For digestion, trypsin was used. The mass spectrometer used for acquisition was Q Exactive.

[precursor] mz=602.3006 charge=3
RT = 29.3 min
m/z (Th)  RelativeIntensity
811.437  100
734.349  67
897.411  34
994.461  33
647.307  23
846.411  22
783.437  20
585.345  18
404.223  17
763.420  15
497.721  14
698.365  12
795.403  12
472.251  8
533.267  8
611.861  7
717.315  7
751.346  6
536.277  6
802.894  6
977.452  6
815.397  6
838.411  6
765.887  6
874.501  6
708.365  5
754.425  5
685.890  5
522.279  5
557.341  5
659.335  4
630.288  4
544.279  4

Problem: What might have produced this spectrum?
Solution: LSDRLPEPYSNESAAR
Confidence in the match: 0.99

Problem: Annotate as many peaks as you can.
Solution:
| m/z | ion |
|---|---|
| 404.22 | y4+ |
| 472.25 | b4+ |
| 533.27 | y5+ |
| 536.28 | b9++ |
| 557.34 | a5+ |
| 585.35 | b5+ |
| 630.29 | y6-NH3+ |
| 647.31 | y6+ |
| 717.32 | y7-NH3+ |
| 734.35 | y7+ |
| 783.44 | a7+ |
| 802.89 | y14++ |
| 811.44 | b7+ |
| 846.41 | y15++ |
| 897.41 | y8+ |
| 977.45 | y9-NH3+ |
| 994.46 | y9+ |

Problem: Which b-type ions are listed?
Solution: b4, b5, b7 and b9.

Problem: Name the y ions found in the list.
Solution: y4, y5, y6, y7, y8, y9, y14 and y15.

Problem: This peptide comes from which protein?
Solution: Cytochrome c1 2, heme protein, mitochondrial (CYC1-2, Q9FKS5), residues 153 to 168.

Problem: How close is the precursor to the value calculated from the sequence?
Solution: Calculation gives m/z 602.2990, hence an error of +2.7 ppm.